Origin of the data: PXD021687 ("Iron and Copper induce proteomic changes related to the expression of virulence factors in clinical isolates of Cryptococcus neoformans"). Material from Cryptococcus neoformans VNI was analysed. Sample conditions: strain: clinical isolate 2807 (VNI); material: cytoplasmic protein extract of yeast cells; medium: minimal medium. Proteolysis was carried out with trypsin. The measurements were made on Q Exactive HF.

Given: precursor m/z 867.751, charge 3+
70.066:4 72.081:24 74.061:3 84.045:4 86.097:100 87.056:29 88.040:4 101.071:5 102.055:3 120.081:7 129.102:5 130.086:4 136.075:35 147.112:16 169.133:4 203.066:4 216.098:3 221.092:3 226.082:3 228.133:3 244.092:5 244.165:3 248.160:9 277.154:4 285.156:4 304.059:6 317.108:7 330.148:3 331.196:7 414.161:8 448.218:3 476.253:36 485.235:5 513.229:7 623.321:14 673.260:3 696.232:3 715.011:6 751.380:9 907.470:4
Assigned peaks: 147.112 (y1 +K), 74.061 (y1^2), 248.160 (y2 +T), 476.253 (y4 +PM), 623.321 (y5 +F), 751.380 (y6 +Q), 907.470 (y8 +GV), 203.066 (b2 +DS), 317.108 (b3 +N), 414.161 (b4 +P), 513.229 (b5 +V), 673.260 (b6 +C[Carbamidomethyl]), 129.102 (y1-H2O), 130.086 (y1-NH3), 88.040 (a1), 485.235 (a5), 216.098 (internal EN-CO), 221.092 (internal YG), 226.082 (internal EN-H2O), 228.133 (internal VQ), 244.092 (internal EN), 277.154 (internal LY), 285.156 (internal GVQ), 330.148 (internal PMT), 448.218 (internal YGVQ), 70.066 (immonium P), 72.081 (immonium V), 84.045 (immonium E-H2O), 86.097 (immonium L/I), 87.056 (immonium N), 101.071 (immonium Q), 102.055 (immonium E), 120.081 (immonium F), 136.075 (immonium Y)
Ranking:
  DSNPVC[Carbamidomethyl]FLENELLYGVQFPMTK: 0.99
Modifications: carbamidomethylation on C6
Calculated monoisotopic mass: 2600.2291 Da
Bonds covered: 11 of 21
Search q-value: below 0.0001
Species: Cryptococcus neoformans
Order not fixed by the main ion series: D1-S2, F7-Y14, G15-V16, P19-M20